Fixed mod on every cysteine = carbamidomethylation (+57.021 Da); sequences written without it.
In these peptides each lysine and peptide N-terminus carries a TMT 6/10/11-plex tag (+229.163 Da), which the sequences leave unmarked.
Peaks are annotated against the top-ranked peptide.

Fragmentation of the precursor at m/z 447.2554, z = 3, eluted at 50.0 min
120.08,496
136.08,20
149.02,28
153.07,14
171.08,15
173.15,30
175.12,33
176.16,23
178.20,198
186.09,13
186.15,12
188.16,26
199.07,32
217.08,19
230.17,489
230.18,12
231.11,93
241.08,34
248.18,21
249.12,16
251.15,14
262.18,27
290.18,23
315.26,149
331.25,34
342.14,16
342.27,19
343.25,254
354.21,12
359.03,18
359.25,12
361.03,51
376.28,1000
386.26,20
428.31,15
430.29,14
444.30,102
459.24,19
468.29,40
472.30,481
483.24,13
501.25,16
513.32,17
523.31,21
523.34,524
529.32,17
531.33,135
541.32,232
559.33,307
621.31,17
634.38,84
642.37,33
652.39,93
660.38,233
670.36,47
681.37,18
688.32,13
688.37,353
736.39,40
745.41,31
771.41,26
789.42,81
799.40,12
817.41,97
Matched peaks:
  376.28 y1 +K
  523.34 y2 +F
  262.18 y2^2
  652.39 y3 +E
  343.25 b1 +I
  472.30 b2 +E
  559.33 b3 +S
  688.37 b4 +E
  817.41 b5 +E
  359.25 y1-NH3
  634.38 y3-H2O
  541.32 b3-H2O
  670.36 b4-H2O
  799.40 b5-H2O
  315.26 a1
  444.30 a2
  531.33 a3
  660.38 a4
  789.42 a5
  199.07 ES-H2O internal
  217.08 ES internal
  120.08 Imm-F
  230.17 cleaved tag
What it could be:
* IESEEFK: fairly high, 95%
Molecular formula: C55[13C]8H100N10[15N]2O19
Theoretical neutral mass: 1338.7437 Da
Bonds covered: 6 of 6
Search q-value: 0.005
Taxon: Mus musculus
Neutral mass: 1338.744 Da

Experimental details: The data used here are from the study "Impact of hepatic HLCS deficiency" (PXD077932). Material from Mus musculus was analysed. Study of how liver-specific loss of the biotin ligase Hlcs, which removes all biotin-dependent carboxylation, changes the liver proteome. Livers of 24 h fasted Hlcs floxed mice injected with eGFP (control) or iCre virus were pooled in one TMT 10-plex set and fractionated into 24 fractions. Digest: trypsin. Precursors were fragmented using HCD; instrument: Orbitrap Fusion Lumos.